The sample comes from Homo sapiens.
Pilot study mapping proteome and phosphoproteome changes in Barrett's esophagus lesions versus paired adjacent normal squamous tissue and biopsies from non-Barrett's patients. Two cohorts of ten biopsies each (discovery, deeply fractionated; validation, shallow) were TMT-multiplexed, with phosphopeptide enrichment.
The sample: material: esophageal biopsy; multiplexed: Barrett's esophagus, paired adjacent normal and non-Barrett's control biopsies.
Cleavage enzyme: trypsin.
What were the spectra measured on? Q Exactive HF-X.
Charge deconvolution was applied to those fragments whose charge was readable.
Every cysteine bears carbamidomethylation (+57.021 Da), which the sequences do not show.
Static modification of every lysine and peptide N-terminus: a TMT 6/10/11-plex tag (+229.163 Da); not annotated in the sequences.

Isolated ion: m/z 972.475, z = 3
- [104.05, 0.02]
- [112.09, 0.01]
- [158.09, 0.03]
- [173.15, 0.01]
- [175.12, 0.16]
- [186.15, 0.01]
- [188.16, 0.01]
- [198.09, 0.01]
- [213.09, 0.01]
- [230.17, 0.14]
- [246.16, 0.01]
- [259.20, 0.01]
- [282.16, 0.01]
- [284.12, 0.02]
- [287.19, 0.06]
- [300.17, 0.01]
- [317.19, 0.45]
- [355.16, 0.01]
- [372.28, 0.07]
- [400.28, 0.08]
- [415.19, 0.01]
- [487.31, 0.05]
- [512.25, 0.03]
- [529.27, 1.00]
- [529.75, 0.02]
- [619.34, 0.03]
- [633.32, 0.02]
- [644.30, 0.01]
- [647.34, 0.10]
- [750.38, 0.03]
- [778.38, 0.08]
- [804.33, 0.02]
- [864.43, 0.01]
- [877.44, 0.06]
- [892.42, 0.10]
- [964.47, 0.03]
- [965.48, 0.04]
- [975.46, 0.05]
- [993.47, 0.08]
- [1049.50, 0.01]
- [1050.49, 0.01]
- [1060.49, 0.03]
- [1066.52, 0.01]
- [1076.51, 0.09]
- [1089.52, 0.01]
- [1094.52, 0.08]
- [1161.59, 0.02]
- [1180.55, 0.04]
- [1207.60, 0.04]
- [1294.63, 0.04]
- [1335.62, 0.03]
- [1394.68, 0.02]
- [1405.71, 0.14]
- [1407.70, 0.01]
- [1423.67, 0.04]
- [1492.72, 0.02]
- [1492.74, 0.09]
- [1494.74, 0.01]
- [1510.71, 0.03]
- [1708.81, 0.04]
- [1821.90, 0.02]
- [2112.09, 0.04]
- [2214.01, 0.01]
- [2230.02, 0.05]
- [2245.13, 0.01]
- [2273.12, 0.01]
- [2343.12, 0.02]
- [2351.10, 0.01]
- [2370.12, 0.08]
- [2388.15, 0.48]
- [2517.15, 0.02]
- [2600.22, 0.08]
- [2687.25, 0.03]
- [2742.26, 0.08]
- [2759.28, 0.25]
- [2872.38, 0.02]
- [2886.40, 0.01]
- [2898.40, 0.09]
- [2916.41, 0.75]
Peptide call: GISCMNTTLSESPFKCDPDAAR [99%]
Monoisotopic mass: 2914.4029 Da | Explained intensity: 62% | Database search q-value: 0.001 | Precursor neutral mass: 2914.403 Da | Residues the ladder does not order: P13-F14, P18-D19
Fragment matches:
mz,ion
104.05,imm. M
112.09,imm. R-NH3
158.09,y1-NH3
175.12,y1
213.09,int(DP)
230.17,tag ion
246.16,y2
259.20,a1
284.12,int(PDA)
287.19,b1
300.17,y3-NH3
317.19,y3
355.16,int(PDAA)
372.28,a2
400.28,b2
415.19,y4-NH3
487.31,b3
512.25,y5-NH3
529.27,y5
619.34,a4
633.32,int(KCD)
644.30,y6
647.34,b4
750.38,a5
778.38,b5
804.33,y7
864.43,a6
877.44,int(PFKCD)
892.42,b6
965.48,a7
975.46,b7-H2O
993.47,b7
1066.52,a8
1076.51,b8-H2O
1094.52,b8
1161.59,y8
1207.60,b9
1294.63,b10
1405.71,y10
1423.67,b11
1492.74,y11
1510.71,b12
1708.81,y13
1821.90,y14
2112.09,b15
2370.12,b17-NH3